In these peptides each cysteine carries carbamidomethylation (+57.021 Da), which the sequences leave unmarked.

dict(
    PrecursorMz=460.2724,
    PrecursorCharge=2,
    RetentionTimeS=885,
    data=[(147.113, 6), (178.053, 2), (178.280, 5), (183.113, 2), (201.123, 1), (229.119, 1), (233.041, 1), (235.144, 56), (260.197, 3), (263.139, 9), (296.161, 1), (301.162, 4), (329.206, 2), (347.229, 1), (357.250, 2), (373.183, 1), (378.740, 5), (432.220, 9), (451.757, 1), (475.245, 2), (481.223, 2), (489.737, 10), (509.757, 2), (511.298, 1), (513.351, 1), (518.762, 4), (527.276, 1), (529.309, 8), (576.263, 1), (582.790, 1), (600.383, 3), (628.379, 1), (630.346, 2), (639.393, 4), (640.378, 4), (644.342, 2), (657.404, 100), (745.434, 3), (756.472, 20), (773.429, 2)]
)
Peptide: YVGSRPIK
Assignment confidence: 0.99
Mods: none
Chemical formula: C42H70N12O11
Calculated mass: 918.5287 Da
Share of listed intensity explained: 78%
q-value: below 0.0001
Residues whose order the peaks leave open: none
Fragment matches:
ion	m/z
y1	147.113
a2	235.144
y2	260.197
b2	263.139
int GSR	301.162
y6^2	329.206
y3	357.250
y7^2	378.740
parent-NH3^2	451.757
y4	513.351
y5	600.383
y6-H2O	639.393
y6-NH3	640.378
y6	657.404
a7	745.434
y7	756.472
b7	773.429

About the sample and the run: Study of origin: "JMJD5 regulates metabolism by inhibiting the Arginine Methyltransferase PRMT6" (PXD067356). Organisms in this study: Homo sapiens and Mus musculus. Recorded for this sample: genotype: JMJD5 catalytically dead mutant. The proteins had been digested by trypsin. The peptide ions were fragmented by HCD; the mass spectrometer was Orbitrap Fusion Lumos.